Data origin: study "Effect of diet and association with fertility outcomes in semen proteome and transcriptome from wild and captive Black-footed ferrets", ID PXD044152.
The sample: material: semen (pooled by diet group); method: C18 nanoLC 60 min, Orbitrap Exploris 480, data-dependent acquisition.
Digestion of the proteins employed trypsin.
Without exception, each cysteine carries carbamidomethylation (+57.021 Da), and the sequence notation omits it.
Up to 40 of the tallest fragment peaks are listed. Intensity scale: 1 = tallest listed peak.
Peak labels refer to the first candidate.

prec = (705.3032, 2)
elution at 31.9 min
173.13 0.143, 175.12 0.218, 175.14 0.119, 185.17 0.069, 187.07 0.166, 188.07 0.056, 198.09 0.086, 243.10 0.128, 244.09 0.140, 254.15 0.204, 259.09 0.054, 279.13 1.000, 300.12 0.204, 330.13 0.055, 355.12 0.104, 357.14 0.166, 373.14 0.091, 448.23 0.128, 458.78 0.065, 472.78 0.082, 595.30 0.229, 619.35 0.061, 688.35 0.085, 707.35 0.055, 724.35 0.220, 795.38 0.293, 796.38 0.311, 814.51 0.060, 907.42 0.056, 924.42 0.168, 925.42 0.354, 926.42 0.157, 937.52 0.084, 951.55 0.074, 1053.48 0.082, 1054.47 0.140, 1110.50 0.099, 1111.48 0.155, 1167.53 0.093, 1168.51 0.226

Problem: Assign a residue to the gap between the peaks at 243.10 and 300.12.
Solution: The spacing comes out at 57.02. That corresponds to glycine (G), residue mass 57.02.

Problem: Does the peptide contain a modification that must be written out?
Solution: Yes. Reportable: acetylation on the N-terminus.

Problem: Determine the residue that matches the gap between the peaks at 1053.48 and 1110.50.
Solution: The peaks are 57.02 apart, matching glycine (G) with residue mass 57.02.

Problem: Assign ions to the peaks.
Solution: 175.12 y1+, 243.10 b2+, 244.09 int(EGG), 300.12 b3+, 330.13 int(EEA), 357.14 b4+, 373.14 int(EGGE), 448.23 y3+, 595.30 y4+, 724.35 y5+, 795.38 y6+, 924.42 y7+, 1053.48 y8+, 1110.50 y9+, 1167.53 y10+

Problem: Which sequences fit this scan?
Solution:
#1 (ac)-AEGGEEAEFCLR [99%]

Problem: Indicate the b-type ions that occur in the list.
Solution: b2, b3 and b4.

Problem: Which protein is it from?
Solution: Triosephosphate isomerase (M3YZA9, Mustela putorius), residues 15 to 26; number of other genes with the same peptide: 1.

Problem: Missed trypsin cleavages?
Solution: No missed sites.